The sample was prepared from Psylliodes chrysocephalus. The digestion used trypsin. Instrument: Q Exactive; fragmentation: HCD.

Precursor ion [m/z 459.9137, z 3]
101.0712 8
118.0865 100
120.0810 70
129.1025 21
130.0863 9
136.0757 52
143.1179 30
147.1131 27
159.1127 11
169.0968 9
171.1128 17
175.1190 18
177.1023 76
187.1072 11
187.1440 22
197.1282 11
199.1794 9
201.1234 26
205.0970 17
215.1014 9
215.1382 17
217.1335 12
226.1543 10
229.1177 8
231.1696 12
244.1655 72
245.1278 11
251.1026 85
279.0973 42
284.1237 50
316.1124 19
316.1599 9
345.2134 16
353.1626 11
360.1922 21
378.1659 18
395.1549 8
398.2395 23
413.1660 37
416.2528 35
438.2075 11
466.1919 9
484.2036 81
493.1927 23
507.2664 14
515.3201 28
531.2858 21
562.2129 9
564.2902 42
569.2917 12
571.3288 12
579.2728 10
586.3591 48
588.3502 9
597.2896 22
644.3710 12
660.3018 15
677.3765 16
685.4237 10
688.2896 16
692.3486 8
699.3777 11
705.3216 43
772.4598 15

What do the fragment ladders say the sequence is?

With a charge of 3+, the precursor at m/z 459.9137 amounts to 1376.719 Da as a neutral molecule.

y ions read from the C-terminal end; the starting point is water plus a proton (19.018):
y1 147.1131: +128.0953 = K
y2 244.1655: +97.0524 = P
y3 345.2134: +101.0479 = T
y4 416.2528: +71.0394 = A
y5 515.3201: +99.0673 = V
y6 586.3591: +71.0390 = A
y7 685.4237: +99.0646 = V
y8 772.4598: +87.0361 = S
From the last y ion to the whole peptide (MH+): 605.27 = a gap, not read here

For the b series, read from the N-terminus and start from a proton (1.007):
b2 279.0973: +278.0900 = a gap (could be D + Y, or F + M, or M + M(+15.99), in either order)
b3 378.1659: +99.0686 = V
b4 493.1927: +115.0268 = D

The complement of y 772.4598 lies 113.08 from b 493.1927: L/I

Partial sequence: [278.0900 Da]VDLSVAVATPK. Each L may be isoleucine.

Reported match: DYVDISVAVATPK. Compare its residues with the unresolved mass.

The gap of 278.0900 is DY, calculated 278.090.
Whole peptide: calculated 1376.719 Da, measured 1376.719.

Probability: 0.99
Fragment annotation: {"129.1025": "y1-H2O+", "130.0863": "y1-NH3+", "136.0757": "immonium Y", "147.1131": "y1+", "226.1543": "y2-H2O+", "244.1655": "y2+", "251.1026": "a2+", "279.0973": "b2+", "345.2134": "y3+", "378.1659": "b3+", "398.2395": "y4-H2O+", "416.2528": "y4+", "493.1927": "b4+", "515.3201": "y5+", "586.3591": "y6+", "685.4237": "y7+", "772.4598": "y8+"}